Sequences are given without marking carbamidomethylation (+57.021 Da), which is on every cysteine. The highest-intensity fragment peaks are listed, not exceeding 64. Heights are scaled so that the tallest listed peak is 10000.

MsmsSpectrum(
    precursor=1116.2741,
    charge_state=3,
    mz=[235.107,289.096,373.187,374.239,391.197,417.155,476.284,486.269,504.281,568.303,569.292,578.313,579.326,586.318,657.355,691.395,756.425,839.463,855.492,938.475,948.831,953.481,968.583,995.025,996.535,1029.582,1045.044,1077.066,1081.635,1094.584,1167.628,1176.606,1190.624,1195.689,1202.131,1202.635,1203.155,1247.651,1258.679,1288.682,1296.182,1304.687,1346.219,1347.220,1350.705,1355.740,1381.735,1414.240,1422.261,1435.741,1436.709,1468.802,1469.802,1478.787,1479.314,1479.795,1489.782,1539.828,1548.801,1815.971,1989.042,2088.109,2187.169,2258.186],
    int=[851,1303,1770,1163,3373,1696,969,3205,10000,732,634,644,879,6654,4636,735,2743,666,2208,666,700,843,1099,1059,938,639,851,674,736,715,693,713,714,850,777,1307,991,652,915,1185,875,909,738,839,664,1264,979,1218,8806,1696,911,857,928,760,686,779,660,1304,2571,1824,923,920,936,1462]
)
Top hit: DFKIPMVLHLFDTLHALCNLLVVAPDNLK (99%)
Modifications: only the fixed ones | Chemical formula: C155H248N38O40S2 | Precursor mass error: +0.7 ppm | Source protein: Exocyst complex component 5 (EXOC5, O00471) | Location: 644-672
Peak labels:
a2: 235.107
b3-H2O: 373.187
y3: 374.239
b3: 391.197
y9-NH3(2+): 476.284
b4-H2O: 486.269
b4: 504.281
y5-H2O: 568.303
y5-NH3: 569.292
internal-PMVLH: 578.313
y5: 586.318
y6: 657.355
internal-PMVLHL: 691.395
y7: 756.425
y8: 855.492
y9: 968.583
y18-NH3(2+): 995.025
b17(2+): 996.535
y19(2+): 1077.066
y10: 1081.635
y11: 1195.689
y21(2+): 1202.131
y21(2+) 13C: 1202.635
y21(2+) 13C2: 1203.155
y22(2+): 1258.679
b22(2+): 1296.182
y12: 1355.740
y25(2+): 1422.261
y13: 1468.802
y26-H2O(2+): 1469.802
y26(2+): 1478.787
y14: 1539.828
y18-NH3: 1989.042

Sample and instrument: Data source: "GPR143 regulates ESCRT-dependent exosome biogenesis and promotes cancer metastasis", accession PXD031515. Sample source (organism): Homo sapiens. The instrument in this experiment was Q Exactive.